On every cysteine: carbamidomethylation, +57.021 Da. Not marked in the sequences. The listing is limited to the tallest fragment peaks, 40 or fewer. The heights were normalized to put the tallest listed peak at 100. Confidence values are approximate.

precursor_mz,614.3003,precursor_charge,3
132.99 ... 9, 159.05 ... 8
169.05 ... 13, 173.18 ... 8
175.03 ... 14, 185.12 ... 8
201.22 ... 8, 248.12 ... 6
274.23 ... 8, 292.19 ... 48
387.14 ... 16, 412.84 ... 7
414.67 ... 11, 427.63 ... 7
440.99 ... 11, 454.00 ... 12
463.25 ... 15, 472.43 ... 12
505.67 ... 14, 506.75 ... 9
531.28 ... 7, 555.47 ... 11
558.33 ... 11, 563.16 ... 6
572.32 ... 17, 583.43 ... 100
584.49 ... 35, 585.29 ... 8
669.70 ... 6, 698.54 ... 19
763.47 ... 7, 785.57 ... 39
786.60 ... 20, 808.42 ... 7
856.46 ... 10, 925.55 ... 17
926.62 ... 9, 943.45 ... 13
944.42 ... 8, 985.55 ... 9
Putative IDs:
  GESHVDCASLSDPVLVR | 99%
Precursor error: +0.3 ppm
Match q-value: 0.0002
From protein: Glutamate--tRNA ligase 2 (gltX2, A9W982)
Location: 163-179
Taxon: Methylorubrum extorquens
Precursor neutral mass: 1839.879 Da
Order taken from the database: G1-A8, P13-V14, L15-V16
Fragment ions: 583.43 y5+, 292.19 y5++, 785.57 y7+, 584.49 y5+ iso1, 786.60 y7+ iso1, 698.54 y6+, 572.32 b11++, 387.14 y3+, 463.25 b9-H2O++, 175.03 y1+, 169.05 b2-H2O+, 943.45 b9+, 472.43 b9++, 440.99 y8-H2O++, 856.46 b8+, 985.55 y9+, 159.05 a2+, 944.42 b9+ iso1

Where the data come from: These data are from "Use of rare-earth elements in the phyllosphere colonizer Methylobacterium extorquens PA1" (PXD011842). The biological material was derived from Methylorubrum extorquens PA1. Recorded for this sample: strain: PA1; material: bacterial cells. The digesting enzyme was trypsin. The fragmentation method was HCD, and the measurements were made on Orbitrap Fusion. Fragments were measured at unit resolution, so match them within 0.5 m/z.